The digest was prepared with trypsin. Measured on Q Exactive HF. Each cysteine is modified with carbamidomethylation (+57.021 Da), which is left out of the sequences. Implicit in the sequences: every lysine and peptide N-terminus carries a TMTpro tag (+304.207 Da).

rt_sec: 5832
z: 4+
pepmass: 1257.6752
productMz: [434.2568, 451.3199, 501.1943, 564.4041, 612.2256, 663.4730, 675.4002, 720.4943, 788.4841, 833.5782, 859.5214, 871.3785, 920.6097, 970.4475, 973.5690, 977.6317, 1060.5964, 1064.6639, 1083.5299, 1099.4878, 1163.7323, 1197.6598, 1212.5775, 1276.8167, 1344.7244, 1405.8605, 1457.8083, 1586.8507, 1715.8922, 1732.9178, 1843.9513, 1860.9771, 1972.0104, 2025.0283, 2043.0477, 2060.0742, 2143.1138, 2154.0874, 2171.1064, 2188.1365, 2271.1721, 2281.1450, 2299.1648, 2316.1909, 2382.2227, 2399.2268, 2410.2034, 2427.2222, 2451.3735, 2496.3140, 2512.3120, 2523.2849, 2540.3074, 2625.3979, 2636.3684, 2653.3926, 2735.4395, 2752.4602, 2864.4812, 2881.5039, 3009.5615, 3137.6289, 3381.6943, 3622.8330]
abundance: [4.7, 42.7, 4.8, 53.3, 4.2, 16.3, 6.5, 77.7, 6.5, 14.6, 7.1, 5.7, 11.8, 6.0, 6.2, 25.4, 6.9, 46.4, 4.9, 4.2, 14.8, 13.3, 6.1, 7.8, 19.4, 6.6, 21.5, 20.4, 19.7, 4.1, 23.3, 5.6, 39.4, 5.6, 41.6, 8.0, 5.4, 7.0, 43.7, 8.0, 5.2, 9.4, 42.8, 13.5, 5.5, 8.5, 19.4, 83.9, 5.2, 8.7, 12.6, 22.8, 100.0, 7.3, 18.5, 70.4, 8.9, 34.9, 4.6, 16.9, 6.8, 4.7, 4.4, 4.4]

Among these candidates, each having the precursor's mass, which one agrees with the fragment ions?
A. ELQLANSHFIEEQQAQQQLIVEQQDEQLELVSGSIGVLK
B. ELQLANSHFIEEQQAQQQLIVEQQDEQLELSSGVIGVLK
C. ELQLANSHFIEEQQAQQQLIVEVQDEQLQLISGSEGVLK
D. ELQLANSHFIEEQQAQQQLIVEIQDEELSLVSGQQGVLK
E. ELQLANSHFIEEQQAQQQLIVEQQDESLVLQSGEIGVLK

A, i.e. ELQLANSHFIEEQQAQQQLIVEQQDEQLELVSGSIGVLK.

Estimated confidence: 99%
Assigned peaks: 451.3199: y1 | 564.4041: y2 | 663.4730: y3 | 720.4943: y4 | 833.5782: y5 | 920.6097: y6 | 977.6317: y7 | 1064.6639: y8 | 1163.7323: y9 | 1276.8167: y10 | 1405.8605: y11 | 434.2568: b1 | 675.4002: b3 | 788.4841: b4 | 859.5214: b5 | 973.5690: b6 | 1060.5964: b7 | 1197.6598: b8 | 1344.7244: b9 | 1457.8083: b10 | 1586.8507: b11 | 1715.8922: b12 | 1843.9513: b13 | 1972.0104: b14 | 2043.0477: b15 | 2171.1064: b16 | 2299.1648: b17 | 2427.2222: b18 | 2540.3074: b19 | 2653.3926: b20 | 2752.4602: b21 | 2881.5039: b22 | 3009.5615: b23 | 3137.6289: b24 | 3381.6943: b26 | 3622.8330: b28 | 2025.0283: b15-H2O | 2154.0874: b16-NH3 | 2281.1450: b17-H2O | 2410.2034: b18-NH3 | 2523.2849: b19-NH3 | 2636.3684: b20-NH3 | 2735.4395: b21-NH3 | 2864.4812: b22-NH3 | 2143.1138: a16 | 2271.1721: a17 | 2399.2268: a18 | 2512.3120: a19 | 2625.3979: a20 | 501.1943: int. EQQD